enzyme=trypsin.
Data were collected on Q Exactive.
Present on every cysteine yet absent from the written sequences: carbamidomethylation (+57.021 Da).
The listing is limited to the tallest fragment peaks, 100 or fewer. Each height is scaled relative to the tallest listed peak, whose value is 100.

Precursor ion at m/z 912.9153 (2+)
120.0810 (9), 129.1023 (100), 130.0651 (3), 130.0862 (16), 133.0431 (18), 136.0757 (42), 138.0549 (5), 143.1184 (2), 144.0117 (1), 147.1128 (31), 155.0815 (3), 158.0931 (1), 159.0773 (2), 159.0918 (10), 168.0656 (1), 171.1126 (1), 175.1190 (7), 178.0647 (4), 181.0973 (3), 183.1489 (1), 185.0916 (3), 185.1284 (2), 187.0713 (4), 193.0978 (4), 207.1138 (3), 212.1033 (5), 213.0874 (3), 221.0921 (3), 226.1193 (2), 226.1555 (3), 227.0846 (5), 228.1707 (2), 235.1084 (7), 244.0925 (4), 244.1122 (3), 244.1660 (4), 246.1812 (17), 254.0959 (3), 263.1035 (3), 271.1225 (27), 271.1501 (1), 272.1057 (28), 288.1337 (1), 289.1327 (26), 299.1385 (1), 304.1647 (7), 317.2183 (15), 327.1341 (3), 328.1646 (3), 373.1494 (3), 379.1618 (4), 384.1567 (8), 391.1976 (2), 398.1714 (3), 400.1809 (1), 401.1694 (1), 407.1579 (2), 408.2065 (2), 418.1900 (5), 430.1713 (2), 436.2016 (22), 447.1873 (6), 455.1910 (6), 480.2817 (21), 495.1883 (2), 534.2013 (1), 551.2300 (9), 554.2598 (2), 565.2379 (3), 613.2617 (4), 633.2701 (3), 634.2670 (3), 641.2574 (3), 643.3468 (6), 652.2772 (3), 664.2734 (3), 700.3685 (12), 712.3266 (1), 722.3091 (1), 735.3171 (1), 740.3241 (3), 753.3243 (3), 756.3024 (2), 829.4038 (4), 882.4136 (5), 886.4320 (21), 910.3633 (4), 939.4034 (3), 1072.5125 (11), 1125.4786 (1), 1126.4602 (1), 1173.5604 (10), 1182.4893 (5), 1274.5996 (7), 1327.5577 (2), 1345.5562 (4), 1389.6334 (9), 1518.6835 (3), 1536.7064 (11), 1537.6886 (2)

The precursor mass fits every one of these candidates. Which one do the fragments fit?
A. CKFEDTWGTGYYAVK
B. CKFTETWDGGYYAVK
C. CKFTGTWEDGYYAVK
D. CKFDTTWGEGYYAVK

D. b and y ion matches: 14 for A, 13 for B, 14 for C and 22 for D.

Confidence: secure
Explained peaks: 147.11 y1, 246.18 y2, 317.22 y3, 480.28 y4, 643.35 y5, 700.37 y6, 829.40 y7, 886.43 y8, 1072.51 y9, 1173.56 y10, 1274.60 y11, 1389.63 y12, 1536.71 y13, 289.13 b2, 436.20 b3, 551.23 b4, 652.28 b5, 753.32 b6, 939.40 b7, 1125.48 b9, 1182.49 b10, 1345.56 b11, 129.10 y1-H2O, 130.09 y1-NH3, 228.17 y2-H2O, 1518.68 y13-H2O, 271.12 b2-H2O, 272.11 b2-NH3, 418.19 b3-H2O, 534.20 b4-NH3, 634.27 b5-H2O, 735.32 b6-H2O, 664.27 b11-H2O++, 133.04 a1, 408.21 a3, 143.12 AV-CO internal, 159.08 GE-CO internal, 171.11 AV internal, 187.07 GE internal, 193.10 GY-CO internal, 207.11 YA-CO internal, 221.09 GY internal, 235.11 YA internal, 244.09 GEG internal, 263.10 FD internal, 288.13 TW internal, 299.14 YY-CO internal, 327.13 YY internal, 373.15 WGE internal, 384.16 GYY internal, 391.20 KFD internal, 398.17 YYA internal, 407.16 GEGY internal, 430.17 WGEG internal, 455.19 GYYA internal, 120.08 immonium F, 136.08 immonium Y, 159.09 immonium W